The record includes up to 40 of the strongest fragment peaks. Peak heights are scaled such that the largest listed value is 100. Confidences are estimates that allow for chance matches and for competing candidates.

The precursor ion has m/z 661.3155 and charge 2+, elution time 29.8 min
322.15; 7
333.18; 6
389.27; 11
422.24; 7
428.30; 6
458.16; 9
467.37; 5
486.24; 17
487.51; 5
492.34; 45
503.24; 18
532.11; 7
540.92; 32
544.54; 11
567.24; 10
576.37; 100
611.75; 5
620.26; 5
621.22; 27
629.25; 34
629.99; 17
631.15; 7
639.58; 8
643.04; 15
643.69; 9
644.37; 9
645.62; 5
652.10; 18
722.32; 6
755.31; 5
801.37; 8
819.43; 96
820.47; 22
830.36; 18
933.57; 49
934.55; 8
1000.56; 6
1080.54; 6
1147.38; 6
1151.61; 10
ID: AVAM[+15.9949]NPTEGLM[+15.9949]R - 99%
Mods: oxidation on M4 and oxidation on M11; Molecular formula: C53H92N16O19S2; Monoisotopic mass: 1320.6166 Da; Backbone bonds with an ion: 8 of 11; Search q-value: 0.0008; Measured neutral mass: 1320.616 Da
Fragment matches: y2 = 322.15; b4 = 389.27; y8^2 = 467.37; b5-NH3 = 486.24; y4 = 492.34; b5 = 503.24; y9^2 = 540.92; y10^2 = 576.37; y5 = 621.22; y6 = 722.32; y7-H2O = 801.37; y7 = 819.43; y7 iso1 = 820.47; b8 = 830.36; y8 = 933.57; y8 iso1 = 934.55; b10 = 1000.56; y9 = 1080.54; y10 = 1151.61

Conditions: Recorded for this sample: organism: groundwater microbial community; material: filtered groundwater biomass; setting: high-CO2 cold-water geyser groundwater; extract: SDS protein extract, in-gel tryptic digest. Cleavage enzyme: trypsin. The measurements used LTQ Orbitrap Elite as the mass spectrometer and CID for fragmentation. Fragment tolerance: 0.5 m/z.